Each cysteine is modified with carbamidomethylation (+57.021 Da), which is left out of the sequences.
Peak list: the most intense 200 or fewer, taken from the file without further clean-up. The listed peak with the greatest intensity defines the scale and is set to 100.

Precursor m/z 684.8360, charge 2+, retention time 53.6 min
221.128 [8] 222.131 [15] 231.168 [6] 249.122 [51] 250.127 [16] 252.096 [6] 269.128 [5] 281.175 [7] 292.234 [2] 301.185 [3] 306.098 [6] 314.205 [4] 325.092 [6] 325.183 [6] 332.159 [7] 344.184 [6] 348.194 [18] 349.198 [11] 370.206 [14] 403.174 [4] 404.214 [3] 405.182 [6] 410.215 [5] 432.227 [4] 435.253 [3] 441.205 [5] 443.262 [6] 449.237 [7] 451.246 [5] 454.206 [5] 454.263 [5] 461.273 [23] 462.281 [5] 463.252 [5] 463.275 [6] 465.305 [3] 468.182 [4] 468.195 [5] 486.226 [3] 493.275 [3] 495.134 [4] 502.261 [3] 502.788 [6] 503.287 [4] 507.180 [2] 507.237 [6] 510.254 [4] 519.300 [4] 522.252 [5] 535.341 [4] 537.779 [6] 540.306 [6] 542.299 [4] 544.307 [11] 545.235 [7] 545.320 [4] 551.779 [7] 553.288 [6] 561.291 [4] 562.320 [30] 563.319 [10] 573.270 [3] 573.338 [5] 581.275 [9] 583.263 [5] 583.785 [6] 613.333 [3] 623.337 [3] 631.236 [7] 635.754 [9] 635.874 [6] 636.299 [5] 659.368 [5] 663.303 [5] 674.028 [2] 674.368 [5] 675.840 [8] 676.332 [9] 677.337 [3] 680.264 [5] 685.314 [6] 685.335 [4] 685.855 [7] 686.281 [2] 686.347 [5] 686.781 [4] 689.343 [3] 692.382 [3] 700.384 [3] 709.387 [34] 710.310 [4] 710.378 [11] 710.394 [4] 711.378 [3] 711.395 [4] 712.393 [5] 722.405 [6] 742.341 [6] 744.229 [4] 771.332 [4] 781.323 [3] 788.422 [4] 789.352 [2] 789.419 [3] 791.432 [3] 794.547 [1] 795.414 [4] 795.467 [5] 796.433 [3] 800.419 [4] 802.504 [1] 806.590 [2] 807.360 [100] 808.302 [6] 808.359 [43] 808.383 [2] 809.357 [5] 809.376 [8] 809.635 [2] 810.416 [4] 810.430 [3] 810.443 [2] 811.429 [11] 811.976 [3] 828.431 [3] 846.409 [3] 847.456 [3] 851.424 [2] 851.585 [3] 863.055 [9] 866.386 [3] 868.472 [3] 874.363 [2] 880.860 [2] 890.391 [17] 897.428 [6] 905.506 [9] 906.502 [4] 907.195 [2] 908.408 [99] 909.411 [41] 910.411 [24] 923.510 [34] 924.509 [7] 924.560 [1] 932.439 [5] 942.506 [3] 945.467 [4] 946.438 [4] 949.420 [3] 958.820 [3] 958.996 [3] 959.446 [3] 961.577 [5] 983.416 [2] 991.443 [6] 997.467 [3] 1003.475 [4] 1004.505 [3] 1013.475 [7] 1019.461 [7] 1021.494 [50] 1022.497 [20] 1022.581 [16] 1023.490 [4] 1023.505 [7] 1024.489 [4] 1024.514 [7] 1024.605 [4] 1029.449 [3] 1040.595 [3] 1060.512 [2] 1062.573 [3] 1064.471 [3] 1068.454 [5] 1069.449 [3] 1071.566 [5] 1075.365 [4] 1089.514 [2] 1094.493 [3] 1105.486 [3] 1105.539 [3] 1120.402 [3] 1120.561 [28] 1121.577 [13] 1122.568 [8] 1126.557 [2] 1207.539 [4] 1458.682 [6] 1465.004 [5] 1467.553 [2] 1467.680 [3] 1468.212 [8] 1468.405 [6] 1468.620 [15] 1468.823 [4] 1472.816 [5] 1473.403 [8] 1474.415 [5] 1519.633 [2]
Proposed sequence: TFVLTPELS[Phospho]PGK (confidence 99%)
PTMs: phosphorylation on S9
Formula: C60H98N13O21P
Calculated monoisotopic mass: 1367.6738 Da
Precursor mass error: -11.9 ppm
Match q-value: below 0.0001
Protein match: Mdm2-binding protein (MTBP, Q96DY7)
Location: 631-642
Residues the ladder does not order: T1-F2, P10-K12
Identified fragments:
a2 221.128
b2 249.122
b2 iso1 250.127
y3 301.185
int. VLT 314.205
b3 348.194
y4-98 370.206
b4-18 443.262
b4 461.273
b4 iso1 462.281
y4 468.182
int. PELS[Phospho] 507.180
b5-18 544.307
y10-18^2 551.779
b5 562.320
b5 iso1 563.319
b6 659.368
p-18^2 675.840
p-17^2 676.332
y7-98 709.387
y6 710.310
y7-98 iso1 710.394
b7 788.422
y7-18 789.352
b7 iso1 789.419
y7 807.360
y7 iso1 808.359
y7 iso2 809.357
y8-98 810.430
y8-18 890.391
y8 908.408
y8 iso1 909.411
y8 iso2 910.411
y9-98 923.510
y9-98 iso1 924.509
y9-18 1003.475
y9 1021.494
y9 iso1 1022.497
y10-98 1022.581
y9 iso2 1023.505
y9 iso3 1024.514
y10 1120.561

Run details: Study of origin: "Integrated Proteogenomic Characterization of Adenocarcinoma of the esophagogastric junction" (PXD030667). This one is from Homo sapiens. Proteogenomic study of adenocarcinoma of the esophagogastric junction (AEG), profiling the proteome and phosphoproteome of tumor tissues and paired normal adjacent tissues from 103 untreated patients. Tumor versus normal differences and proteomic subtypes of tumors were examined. Proteins were subjected to digestion with trypsin. What were the spectra measured on? autoflex.